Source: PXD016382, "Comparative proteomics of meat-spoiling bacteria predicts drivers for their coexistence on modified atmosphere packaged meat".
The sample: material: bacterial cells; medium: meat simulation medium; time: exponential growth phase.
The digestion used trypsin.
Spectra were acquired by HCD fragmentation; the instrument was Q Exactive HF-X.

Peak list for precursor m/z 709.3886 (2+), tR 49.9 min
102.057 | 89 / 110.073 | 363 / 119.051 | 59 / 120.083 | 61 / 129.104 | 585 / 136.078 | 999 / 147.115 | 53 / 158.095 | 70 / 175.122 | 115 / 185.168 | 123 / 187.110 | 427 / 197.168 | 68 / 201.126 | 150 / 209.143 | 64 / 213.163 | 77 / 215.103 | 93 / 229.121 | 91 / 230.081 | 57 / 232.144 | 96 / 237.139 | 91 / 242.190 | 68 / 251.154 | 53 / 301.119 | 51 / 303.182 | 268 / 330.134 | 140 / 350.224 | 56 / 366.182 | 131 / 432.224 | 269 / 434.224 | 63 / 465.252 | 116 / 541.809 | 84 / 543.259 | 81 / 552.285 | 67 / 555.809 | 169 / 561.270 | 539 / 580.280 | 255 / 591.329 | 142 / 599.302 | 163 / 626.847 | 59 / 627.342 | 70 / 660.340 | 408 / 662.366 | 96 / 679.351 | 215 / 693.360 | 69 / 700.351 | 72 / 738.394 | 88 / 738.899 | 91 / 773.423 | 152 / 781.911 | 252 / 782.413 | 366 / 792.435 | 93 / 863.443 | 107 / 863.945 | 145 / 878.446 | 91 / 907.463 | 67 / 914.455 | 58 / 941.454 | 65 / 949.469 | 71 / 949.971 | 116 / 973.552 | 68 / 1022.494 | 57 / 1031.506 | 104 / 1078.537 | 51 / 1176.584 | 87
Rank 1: KITFLDTPGHAAF
Conf.: 0.90
PTMs: none | Molecular formula: C67H100N16O18 | Matched intensity: 13% | Peptide ends: one end was not made by the enzyme | Order taken from the database: K1-I2, T3-D6, P8-G9
Assigned peaks:
110.073,H immonium
555.809,b10^2+
599.302,y6
591.329,b11^2+
1176.584,y11
700.351,y7
242.190,b2
973.552,b9
120.083,F immonium
626.847,b12^2+